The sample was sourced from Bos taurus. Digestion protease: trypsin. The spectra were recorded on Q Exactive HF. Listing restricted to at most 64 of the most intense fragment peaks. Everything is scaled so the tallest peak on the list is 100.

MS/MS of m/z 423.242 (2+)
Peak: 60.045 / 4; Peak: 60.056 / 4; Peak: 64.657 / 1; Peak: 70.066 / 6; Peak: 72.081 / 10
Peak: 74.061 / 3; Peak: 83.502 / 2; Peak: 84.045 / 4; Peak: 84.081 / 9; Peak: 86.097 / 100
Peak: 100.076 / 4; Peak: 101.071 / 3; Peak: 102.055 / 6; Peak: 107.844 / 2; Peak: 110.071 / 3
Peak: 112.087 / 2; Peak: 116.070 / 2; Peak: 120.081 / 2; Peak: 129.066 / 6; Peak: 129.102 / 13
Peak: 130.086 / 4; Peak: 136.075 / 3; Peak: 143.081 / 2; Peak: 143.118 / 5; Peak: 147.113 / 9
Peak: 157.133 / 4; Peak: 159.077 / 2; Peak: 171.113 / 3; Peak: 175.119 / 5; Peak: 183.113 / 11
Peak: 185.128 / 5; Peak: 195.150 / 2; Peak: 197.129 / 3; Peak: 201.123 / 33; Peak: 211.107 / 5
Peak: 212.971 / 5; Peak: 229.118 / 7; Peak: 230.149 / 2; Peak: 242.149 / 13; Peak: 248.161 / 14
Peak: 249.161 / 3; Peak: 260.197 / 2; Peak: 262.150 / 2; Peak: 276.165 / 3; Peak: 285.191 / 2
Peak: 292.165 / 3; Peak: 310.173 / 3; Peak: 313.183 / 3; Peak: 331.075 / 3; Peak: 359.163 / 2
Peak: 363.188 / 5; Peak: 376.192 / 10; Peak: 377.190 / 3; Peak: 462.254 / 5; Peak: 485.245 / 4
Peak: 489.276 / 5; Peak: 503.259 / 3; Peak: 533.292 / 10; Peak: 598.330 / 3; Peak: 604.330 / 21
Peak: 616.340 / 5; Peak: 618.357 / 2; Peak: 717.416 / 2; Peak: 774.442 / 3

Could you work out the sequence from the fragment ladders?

The uncharged mass of the precursor at m/z 423.242 (2+) is 844.469 Da.

y ladder as read from the C-terminus, with water plus a proton (19.018) as the base:
y1 147.113: +128.095 = K
y2 248.161: +101.048 = T
y3 363.188: +115.027 = D
y4 462.254: +99.066 = V
y5 533.292: +71.038 = A
y6 604.330: +71.038 = A
y7 717.416: +113.086 = L/I
y8 774.442: +57.026 = G
From the last y ion up to MH+: 71.03 = A

b series, reading in from the N-terminus, initial value a proton (1.007):
b(n) 129.066: +128.059 = a gap (could be Q, or A + G, in either order)
b(n) 242.149: +113.083 = L/I
b(n) 313.183: +71.034 = A

It matches AGLAAVDTK, which is 844.465 Da by calculation. These steps cannot tell L from I.

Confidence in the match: 0.99
Ion assignments:
72.081 imm. V
74.061 imm. T
84.081 imm. K-NH3
86.097 imm. L/I
101.071 a2
129.066 b2
129.102 y1-H2O
130.086 y1-NH3
143.081 AA internal
143.118 GL-CO internal
147.113 y1
157.133 LA-CO internal
171.113 GL internal
185.128 LA internal
230.149 y2-H2O
242.149 b3
248.161 y2
285.191 a4
313.183 b4
363.188 y3
462.254 y4
533.292 y5
604.330 y6
717.416 y7
774.442 y8